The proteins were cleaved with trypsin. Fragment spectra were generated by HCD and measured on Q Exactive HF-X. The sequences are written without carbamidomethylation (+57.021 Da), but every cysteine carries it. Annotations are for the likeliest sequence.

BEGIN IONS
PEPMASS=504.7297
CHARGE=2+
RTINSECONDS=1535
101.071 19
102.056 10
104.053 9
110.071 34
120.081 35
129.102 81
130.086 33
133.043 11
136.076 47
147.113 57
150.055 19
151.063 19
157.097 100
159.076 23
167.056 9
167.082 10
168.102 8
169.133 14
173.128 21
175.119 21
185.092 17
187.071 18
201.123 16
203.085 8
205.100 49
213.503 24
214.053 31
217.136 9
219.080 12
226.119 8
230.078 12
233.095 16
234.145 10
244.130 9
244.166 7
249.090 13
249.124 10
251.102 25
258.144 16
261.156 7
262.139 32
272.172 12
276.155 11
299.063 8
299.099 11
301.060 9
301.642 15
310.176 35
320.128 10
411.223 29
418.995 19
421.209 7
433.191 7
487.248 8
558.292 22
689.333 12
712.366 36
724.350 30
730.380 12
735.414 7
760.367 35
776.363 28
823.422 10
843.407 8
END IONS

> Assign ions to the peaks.
y1 +K = 147.11 | y2 +Y = 310.18 | y3 +T = 411.22 | y4 +F = 558.29 | y5 +M = 689.33 | y6 +A = 760.37 | b2 +TM(+15.99) = 249.09 | b3 +A = 320.13 | y1-H2O = 129.10 | y1-NH3 = 130.09 | y7-CH4SO = 843.41 | b2-CH4SO = 185.09 | imm M = 104.05 | imm F = 120.08 | imm Y = 136.08

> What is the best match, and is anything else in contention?
TM(+15.99)AMFTYK
Certainty: 0.98
Next best: none

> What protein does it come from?
T-kininogen 1 isoform X3 (kng1.S, A0A1L8G412), residues 367 to 374.